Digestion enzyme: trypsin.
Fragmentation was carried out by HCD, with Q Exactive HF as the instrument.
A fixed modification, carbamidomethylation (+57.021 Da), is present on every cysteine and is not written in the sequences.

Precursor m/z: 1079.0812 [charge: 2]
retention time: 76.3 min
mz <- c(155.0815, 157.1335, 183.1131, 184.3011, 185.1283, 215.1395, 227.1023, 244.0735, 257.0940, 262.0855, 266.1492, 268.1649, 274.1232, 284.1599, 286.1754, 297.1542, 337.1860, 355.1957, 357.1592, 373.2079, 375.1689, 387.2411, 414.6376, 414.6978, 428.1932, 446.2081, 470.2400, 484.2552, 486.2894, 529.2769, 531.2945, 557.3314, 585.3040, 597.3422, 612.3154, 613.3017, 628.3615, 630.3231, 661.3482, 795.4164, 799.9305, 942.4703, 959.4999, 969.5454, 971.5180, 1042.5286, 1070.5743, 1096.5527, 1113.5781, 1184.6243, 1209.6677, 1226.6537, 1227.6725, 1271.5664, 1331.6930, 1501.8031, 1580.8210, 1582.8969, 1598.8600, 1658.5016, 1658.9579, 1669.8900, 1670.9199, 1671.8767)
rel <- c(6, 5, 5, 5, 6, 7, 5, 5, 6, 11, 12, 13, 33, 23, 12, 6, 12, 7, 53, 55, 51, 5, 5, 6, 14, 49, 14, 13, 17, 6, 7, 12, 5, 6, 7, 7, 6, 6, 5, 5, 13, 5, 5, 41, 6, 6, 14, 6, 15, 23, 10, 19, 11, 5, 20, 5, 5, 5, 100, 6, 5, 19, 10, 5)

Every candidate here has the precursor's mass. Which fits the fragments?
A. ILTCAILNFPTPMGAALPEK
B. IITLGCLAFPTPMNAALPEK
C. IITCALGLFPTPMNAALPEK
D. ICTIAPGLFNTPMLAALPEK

D, peptide ICTIAPGLFNTPMLAALPEK.

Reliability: 99%
Assignments: 373.2079 is y3+ | 486.2894 is y4+ | 557.3314 is y5+ | 628.3615 is y6+ | 969.5454 is y9+ | 1070.5743 is y10+ | 1184.6243 is y11+ | 1331.6930 is y12+ | 1501.8031 is y14+ | 1598.8600 is y15+ | 799.9305 is y15++ | 1669.8900 is y16+ | 274.1232 is b2+ | 375.1689 is b3+ | 1671.8767 is b16+ | 355.1957 is y3-H2O+ | 1580.8210 is y15-H2O+ | 357.1592 is b3-H2O+ | 470.2400 is b4-H2O+ | 155.0815 is internal-PG | 157.1335 is internal-IA-CO | 185.1283 is internal-IA | 215.1395 is internal-TI | 227.1023 is internal-PE | 244.0735 is internal-CT-H2O | 262.0855 is internal-CT | 268.1649 is internal-PGL | 286.1754 is internal-TIA | 446.2081 is internal-CTIA | 484.2552 is internal-PMLAA | 529.2769 is internal-PGLFN | 597.3422 is internal-PMLAAL | 630.3231 is internal-PGLFNT